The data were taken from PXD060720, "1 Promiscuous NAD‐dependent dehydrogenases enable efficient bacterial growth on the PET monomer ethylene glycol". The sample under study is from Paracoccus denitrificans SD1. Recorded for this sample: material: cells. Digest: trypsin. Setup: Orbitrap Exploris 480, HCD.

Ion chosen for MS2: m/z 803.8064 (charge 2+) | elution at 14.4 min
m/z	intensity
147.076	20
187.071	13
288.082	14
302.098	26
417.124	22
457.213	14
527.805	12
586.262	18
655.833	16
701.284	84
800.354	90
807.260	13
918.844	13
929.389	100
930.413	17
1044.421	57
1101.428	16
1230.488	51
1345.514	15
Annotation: y2 147.076 | internal DA 187.071 | internal DDG 288.082 | internal EN(deam)G 302.098 | internal N(deam)GED 417.124 | b5 457.213 | b6 586.262 | b7 701.284 | b8 800.354 | y8 807.260 | b9 929.389 | b10 1044.421 | b11 1101.428 | b12 1230.488 | b13 1345.514
Sequence: GRGDAEDVEN(deam)GEDDGA
Certainty: very strong
Monoisotopic mass: 1605.6027 Da; Mass error: -2.7 ppm; Cleavages seen: 10 of 15; From protein: Ribosomal RNA large subunit methyltransferase E (rlmE, A1B962); Protein positions: 241-256; Organism: Paracoccus denitrificans; Neutral mass: 1605.598 Da; Stretches of unproven order: G1-A5, G15-A16